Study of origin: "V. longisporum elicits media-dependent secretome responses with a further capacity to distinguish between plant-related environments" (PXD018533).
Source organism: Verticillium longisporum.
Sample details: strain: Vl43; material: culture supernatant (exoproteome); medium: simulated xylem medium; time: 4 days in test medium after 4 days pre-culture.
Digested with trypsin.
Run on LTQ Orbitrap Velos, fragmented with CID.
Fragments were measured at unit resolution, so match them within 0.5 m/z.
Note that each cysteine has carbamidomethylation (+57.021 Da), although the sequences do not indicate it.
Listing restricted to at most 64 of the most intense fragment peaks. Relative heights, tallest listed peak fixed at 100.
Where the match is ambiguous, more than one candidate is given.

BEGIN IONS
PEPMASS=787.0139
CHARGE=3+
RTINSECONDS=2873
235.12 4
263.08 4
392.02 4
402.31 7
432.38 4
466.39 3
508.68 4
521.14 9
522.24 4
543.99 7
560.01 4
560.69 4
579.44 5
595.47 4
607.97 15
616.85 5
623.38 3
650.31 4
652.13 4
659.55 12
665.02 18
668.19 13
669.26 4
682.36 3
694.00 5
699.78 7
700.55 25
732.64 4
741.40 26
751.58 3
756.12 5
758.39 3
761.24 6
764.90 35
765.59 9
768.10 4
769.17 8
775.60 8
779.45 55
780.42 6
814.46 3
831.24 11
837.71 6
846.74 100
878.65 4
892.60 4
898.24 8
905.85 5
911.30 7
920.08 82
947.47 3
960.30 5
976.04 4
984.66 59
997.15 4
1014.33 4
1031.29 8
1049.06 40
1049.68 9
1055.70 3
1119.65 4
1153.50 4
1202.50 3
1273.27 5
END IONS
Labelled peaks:
235.12	a2
263.08	b2
392.02	b3
521.14	b4
522.24	b4 isotope
579.44	y11++
607.97	y12++
665.02	y13++
668.19	b5
669.26	b5 isotope
682.36	y6
700.55	y14++
741.40	b13++
761.24	y7-H2O
764.90	y15++
779.45	y7
780.42	y7 isotope
831.24	b6
846.74	y16++
920.08	y17++
947.47	b17++
960.30	b7
984.66	y18++
1031.29	b8
1049.06	y19++
1202.50	b10
Sequence: DFEEFYEANGAAHVPSEFSGR (prob. 99%)
Mods: none; Calculated monoisotopic mass: 2358.0189 Da; Precursor error: +0.4 ppm; Intensity explained: 74%; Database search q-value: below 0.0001; Precursor neutral mass: 2358.020 Da; Residues whose order the peaks leave open: D1-F2, A11-H13, S16-E17, F18-R21